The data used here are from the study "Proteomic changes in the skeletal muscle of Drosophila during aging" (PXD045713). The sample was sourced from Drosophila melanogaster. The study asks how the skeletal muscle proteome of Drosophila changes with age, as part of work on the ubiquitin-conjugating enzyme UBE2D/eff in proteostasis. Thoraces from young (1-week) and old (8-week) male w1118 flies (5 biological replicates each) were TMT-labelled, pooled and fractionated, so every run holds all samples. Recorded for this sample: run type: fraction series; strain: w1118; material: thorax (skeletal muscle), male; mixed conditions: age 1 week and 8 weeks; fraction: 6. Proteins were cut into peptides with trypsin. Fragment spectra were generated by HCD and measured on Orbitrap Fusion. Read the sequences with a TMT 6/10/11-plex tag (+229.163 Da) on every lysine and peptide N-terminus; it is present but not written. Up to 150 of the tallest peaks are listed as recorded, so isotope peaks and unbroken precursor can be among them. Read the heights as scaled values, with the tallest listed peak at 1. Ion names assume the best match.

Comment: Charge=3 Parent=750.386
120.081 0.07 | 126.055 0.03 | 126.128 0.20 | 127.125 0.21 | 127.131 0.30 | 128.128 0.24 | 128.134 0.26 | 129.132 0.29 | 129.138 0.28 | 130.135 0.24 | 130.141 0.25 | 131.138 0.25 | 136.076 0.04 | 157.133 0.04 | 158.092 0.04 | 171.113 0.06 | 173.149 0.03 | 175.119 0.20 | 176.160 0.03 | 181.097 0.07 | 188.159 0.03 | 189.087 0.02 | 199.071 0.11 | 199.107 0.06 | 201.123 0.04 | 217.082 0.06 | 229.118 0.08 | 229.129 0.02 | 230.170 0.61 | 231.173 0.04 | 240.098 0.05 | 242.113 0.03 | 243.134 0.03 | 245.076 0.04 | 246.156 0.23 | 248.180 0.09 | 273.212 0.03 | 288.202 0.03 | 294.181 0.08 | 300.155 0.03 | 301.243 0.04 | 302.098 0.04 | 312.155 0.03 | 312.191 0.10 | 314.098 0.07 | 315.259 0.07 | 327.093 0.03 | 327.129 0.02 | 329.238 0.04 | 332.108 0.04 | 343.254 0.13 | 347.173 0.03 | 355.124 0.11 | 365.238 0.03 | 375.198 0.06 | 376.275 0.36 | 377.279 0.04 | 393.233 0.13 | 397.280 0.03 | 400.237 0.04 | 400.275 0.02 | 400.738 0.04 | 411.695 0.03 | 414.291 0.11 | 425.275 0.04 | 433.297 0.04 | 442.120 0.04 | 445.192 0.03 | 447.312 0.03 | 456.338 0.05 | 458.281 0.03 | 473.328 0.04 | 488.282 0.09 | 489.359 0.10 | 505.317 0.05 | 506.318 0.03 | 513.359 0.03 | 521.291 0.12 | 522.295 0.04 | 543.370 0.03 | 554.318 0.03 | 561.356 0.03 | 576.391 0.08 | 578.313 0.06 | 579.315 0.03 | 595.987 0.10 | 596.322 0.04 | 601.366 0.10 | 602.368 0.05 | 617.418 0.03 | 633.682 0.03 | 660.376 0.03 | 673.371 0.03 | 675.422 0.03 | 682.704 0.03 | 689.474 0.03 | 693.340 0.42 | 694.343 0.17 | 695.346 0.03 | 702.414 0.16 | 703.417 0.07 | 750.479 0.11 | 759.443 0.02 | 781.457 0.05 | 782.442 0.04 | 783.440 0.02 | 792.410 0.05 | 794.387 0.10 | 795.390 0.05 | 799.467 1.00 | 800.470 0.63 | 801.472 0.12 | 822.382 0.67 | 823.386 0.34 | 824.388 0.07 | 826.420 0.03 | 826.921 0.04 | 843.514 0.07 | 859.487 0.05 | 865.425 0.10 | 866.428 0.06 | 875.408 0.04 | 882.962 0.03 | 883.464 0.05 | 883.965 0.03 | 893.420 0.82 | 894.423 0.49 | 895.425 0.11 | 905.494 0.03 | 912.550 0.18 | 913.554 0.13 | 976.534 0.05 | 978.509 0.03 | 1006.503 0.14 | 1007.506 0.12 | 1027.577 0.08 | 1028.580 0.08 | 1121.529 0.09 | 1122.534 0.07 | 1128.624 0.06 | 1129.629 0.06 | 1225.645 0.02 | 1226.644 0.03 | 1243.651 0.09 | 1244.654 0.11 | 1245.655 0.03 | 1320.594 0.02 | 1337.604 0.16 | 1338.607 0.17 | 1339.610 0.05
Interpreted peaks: 175.119 = y1 +R, 246.156 = y2 +A, 375.198 = y3 +E, 488.282 = y4 +L, 601.366 = y5 +L, 702.414 = y6 +T, 799.467 = y7 +P, 400.237 = y7 2+, 912.550 = y8 +I, 1027.577 = y9 +D, 1128.624 = y10 +T, 1243.651 = y11 +D, 393.233 = b1 +Y, 521.291 = b2 +Q, 578.313 = b3 +G, 693.340 = b4 +D, 822.382 = b5 +E, 893.420 = b6 +A, 1006.503 = b7 +I, 1121.529 = b8 +D, 1337.604 = b10 +TD, 158.092 = y1-NH3, 229.129 = y2-NH3, 781.457 = y7-H2O, 782.442 = y7-NH3, 1225.645 = y11-H2O, 875.408 = b6-H2O, 365.238 = a1, 794.387 = a5, 865.425 = a6, 978.509 = a7, 171.113 = int. PT-CO, 181.097 = int. PT-H2O, 189.087 = int. DT-CO, 199.071 = int. DT-H2O, 199.107 = int. PT, 201.123 = int. ID-CO, 217.082 = int. DT, 229.118 = int. ID, 243.134 = int. LE, 245.076 = int. DE, 294.181 = int. IPT-H2O, 300.155 = int. AID, 302.098 = int. GDE, 312.191 = int. IPT, 314.098 = int. DTD-H2O, 332.108 = int. DTD, 425.275 = int. IPTL, 445.192 = int. IDTD, 554.318 = int. PTLLE, 136.076 = Imm-Y, 230.170 = whole tag, 126.128 = reporter ion, 127.125 = reporter ion, 127.131 = reporter ion, 128.128 = reporter ion, 128.134 = reporter ion, 129.132 = reporter ion, 129.138 = reporter ion, 130.135 = reporter ion, 130.141 = reporter ion, 131.138 = reporter ion, 231.173 = whole tag M+1, 400.738 = y7 2+ M+1, 522.295 = b2 M+1, 579.315 = b3 M+1, 602.368 = y5 M+1, 694.343 = b4 M+1, 695.346 = b4 M+2, 703.417 = y6 M+1, 783.440 = y7-NH3 M+1, 795.390 = a5 M+1, 800.470 = y7 M+1, 801.472 = y7 M+2, 823.386 = b5 M+1, 824.388 = b5 M+2, 866.428 = a6 M+1, 894.423 = b6 M+1, 895.425 = b6 M+2, 913.554 = y8 M+1, 1007.506 = b7 M+1, 1028.580 = y9 M+1, 1122.534 = b8 M+1, 1129.629 = y10 M+1, 1226.644 = y11-H2O M+1, 1244.654 = y11 M+1, 1245.655 = y11 M+2, 1338.607 = b10 M+1, 1339.610 = b10 M+2
Shortlist:
1. YQGDEAIDTDIPTLLEAR	99%
PTMs: only the fixed ones
Molecular formula: C95[13C]4H158N23[15N]O35
Theoretical neutral mass: 2248.1426 Da
Intensity explained: 81%
Cleavages seen: 17 of 17
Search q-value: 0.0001
Protein match: Sphingolipid delta(4)-desaturase DES1 (ifc, Q94515)
Precursor neutral mass: 2248.136 Da
Order not fixed by the main ion series: none